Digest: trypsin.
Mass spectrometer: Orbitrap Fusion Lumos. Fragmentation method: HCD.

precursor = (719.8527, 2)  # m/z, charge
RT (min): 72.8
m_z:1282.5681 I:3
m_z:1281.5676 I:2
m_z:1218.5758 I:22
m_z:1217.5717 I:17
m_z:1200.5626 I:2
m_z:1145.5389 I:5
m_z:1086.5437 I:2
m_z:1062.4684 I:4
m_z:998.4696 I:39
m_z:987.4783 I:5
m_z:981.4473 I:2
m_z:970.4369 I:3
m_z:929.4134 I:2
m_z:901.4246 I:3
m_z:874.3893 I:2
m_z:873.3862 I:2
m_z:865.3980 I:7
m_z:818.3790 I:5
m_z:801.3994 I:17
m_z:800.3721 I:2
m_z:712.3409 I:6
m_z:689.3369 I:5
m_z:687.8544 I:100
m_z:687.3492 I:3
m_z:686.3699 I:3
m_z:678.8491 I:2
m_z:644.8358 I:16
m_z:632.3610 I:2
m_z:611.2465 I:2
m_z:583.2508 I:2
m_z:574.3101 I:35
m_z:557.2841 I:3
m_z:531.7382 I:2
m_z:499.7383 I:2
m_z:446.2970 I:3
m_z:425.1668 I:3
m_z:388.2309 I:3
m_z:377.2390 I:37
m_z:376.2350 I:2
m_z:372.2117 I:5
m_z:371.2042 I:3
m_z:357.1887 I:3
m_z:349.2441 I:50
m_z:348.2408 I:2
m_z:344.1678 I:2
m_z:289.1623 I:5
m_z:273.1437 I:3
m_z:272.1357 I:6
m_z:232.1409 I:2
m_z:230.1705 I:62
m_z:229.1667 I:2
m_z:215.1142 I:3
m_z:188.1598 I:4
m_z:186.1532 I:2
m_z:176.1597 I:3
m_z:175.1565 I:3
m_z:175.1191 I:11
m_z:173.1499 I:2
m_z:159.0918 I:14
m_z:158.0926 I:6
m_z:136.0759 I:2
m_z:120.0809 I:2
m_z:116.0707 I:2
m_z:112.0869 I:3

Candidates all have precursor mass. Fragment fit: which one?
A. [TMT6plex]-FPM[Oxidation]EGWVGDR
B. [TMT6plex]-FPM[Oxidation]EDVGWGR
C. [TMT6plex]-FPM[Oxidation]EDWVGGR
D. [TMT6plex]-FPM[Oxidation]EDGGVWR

C, i.e. [TMT6plex]-FPM[Oxidation]EDWVGGR. Matched b and y ions by option: 6 for A, 9 for B, 11 for C and 8 for D.

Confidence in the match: 0.99
Assigned peaks:
- 112.0869: R-NH3 immonium
- 120.0809: F immonium
- 158.0926: y1-NH3
- 159.0918: W immonium
- 175.1191: y1
- 215.1142: y2-NH3
- 230.1705: whole tag
- 232.1409: y2
- 272.1357: y3-NH3
- 289.1623: y3
- 349.2441: a1
- 371.2042: y4-NH3
- 377.2390: b1
- 388.2309: y4
- 446.2970: a2
- 499.7383: y9-CH4SO²⁺
- 531.7382: y9²⁺
- 557.2841: y5-NH3
- 574.3101: y5
- 686.3699: b4-CH4SO
- 687.8544: precursor-CH4SO²⁺
- 689.3369: y6
- 800.3721: y7-H2O
- 801.3994: b5-CH4SO
- 818.3790: y7
- 865.3980: b5
- 901.4246: y8-CH4SO
- 987.4783: b6-CH4SO
- 998.4696: y9-CH4SO
- 1062.4684: y9
- 1086.5437: b7-CH4SO